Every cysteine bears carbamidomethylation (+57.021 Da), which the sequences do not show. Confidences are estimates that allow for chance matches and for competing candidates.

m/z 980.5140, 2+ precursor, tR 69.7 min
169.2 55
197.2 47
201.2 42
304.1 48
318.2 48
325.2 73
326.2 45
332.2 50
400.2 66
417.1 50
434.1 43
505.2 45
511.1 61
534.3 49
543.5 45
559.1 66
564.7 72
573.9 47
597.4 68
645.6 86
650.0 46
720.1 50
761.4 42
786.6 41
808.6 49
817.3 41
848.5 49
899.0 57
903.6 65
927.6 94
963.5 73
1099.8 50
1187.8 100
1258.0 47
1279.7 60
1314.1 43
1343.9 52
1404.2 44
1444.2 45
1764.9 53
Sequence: VPVGTYGVIEQGPVM[+15.9949]VGNK, strong, 90%
Modifications: oxidation on M15; Formula: C87H142N22O27S; Error: -0.1 ppm; Matched intensity: 23%; Protein: Endoglucanase, putative (DR_0229, Q9RXS7); Residues: 175-193; Species: Deinococcus radiodurans
Explained peaks:
a2+: 169.2
b2+: 197.2
y3+: 318.2
y5+: 564.7
y6-H2O+: 645.6
y8+: 817.3
y11+: 1187.8
y13+: 1343.9

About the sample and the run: Digestion protease: trypsin. Frag. method: HCD. Fragment masses are of low resolution, good to about 0.5 m/z.